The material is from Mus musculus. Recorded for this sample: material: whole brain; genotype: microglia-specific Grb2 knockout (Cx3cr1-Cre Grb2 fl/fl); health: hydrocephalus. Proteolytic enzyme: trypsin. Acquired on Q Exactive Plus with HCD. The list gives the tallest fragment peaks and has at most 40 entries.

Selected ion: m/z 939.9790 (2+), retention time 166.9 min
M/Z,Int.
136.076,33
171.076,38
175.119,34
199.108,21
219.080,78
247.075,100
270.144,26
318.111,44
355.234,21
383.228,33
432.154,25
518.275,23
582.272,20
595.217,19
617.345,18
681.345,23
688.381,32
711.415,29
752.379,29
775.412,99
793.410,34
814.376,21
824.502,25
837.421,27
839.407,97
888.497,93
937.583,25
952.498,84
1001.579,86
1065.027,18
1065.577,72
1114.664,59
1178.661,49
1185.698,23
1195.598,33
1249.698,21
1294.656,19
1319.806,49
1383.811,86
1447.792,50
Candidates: {"DMANPTALLLSAVM[+15.9949]M[+15.9949]LR": "firm"}
Error: +1.1 ppm | Share of listed intensity explained: 73%
Ions assigned: y1 (175.119), y4 (582.272), y5 (681.345), y6 (752.379), y7 (839.407), y8 (952.498), y9 (1065.577), y10 (1178.661), y11 (1249.698), y13 (1447.792), b2 (247.075), b3 (318.111), b4 (432.154), b8 (814.376), y4-CH4SO (518.275), y5-CH4SO (617.345), y6-CH4SO (688.381), y7-CH4SO (775.412), y8-CH4SO (888.497), y9-CH4SO (1001.579), y10-CH4SO (1114.664), y11-CH4SO (1185.698), a2 (219.080), int(PT) (199.108), int(PTA) (270.144), int(PTAL) (383.228)